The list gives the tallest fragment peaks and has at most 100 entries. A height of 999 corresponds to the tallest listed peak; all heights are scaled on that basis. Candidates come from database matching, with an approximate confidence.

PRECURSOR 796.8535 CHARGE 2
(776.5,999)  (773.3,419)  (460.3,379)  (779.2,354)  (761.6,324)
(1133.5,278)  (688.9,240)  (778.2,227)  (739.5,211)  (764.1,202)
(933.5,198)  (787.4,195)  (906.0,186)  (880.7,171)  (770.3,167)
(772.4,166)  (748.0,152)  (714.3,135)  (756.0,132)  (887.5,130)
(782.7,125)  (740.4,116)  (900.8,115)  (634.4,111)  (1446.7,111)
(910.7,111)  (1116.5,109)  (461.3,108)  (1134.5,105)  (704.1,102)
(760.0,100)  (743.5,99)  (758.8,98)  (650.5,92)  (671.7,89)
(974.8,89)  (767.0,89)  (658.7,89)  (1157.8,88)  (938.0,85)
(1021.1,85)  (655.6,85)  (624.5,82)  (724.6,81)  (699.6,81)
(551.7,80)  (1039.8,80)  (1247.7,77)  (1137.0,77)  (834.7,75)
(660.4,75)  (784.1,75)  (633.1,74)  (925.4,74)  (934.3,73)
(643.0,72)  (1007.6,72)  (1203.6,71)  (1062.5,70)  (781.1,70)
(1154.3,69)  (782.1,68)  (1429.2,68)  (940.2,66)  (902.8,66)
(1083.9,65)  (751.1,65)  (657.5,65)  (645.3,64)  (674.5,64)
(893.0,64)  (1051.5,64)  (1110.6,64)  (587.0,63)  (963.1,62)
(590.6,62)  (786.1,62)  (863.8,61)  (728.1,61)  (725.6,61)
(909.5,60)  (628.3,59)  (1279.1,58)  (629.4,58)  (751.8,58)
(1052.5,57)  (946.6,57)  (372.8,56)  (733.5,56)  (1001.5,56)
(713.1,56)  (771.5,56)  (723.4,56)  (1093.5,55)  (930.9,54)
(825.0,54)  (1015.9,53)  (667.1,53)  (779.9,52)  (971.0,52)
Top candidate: DTEGQEKTEDSPEK [0.99]
Chemical formula: C63H101N17O31; Calculated monoisotopic mass: 1591.6849 Da; Explained intensity: 22%; Bond coverage: 8 of 13; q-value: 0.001; Order not fixed by the main ion series: G4-Q5, K7-T8, E9-D10, S11-E13
Fragment annotation: {"460.3": "y4", "704.1": "y6", "933.5": "y8", "1062.5": "y9", "1247.7": "y11", "624.5": "y11 2+", "688.9": "y12 2+", "739.5": "y13 2+", "660.4": "b6", "1133.5": "b10", "1446.7": "b13", "770.3": "b7-H2O", "771.5": "b7-NH3", "1001.5": "b9-NH3", "1116.5": "b10-NH3", "1203.6": "b11-NH3", "461.3": "y4 isotope", "1134.5": "b10 isotope"}

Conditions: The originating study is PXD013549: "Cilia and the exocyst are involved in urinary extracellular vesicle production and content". The origin of the sample is Canis lupus familiaris. Sample conditions: strain: MDCK; material: extracellular vesicles from conditioned medium; medium: MEM with 5% exosome-depleted FBS; extract: ultracentrifugation pellet, tryptic digest. Enzyme used for proteolysis: trypsin. MS instrument: LTQ Orbitrap Elite. Expect fragment mass errors of up to 0.5 m/z.